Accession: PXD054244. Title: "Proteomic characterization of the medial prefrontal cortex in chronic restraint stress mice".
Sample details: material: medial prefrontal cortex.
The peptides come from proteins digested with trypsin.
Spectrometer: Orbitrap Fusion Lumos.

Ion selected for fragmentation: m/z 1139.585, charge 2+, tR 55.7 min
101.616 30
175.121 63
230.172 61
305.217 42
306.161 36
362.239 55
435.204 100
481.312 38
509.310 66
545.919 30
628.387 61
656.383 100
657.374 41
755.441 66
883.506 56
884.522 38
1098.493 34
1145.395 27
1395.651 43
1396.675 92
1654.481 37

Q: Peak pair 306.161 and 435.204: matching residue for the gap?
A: Taking the difference yields 129.043, in agreement with glutamate (E), residue mass 129.043.

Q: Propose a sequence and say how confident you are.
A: [TMTpro]-GFFVQPTVFSNVTDEMR
Posterior probability: 99%

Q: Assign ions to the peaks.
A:
656.383,b_3
435.204,y_3
755.441,b_4
509.310,b_2
175.121,y_1
628.387,a_3
883.506,b_5
362.239,b_1
1395.651,y_12
305.217,whole tag
481.312,a_2
306.161,y_2
1098.493,y_9

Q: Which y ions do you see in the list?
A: y1, y2, y3, y9 and y12.

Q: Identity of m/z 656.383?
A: That's b_3 at m/z 656.383, in other words the first 3 residues (GFF), charge 1+.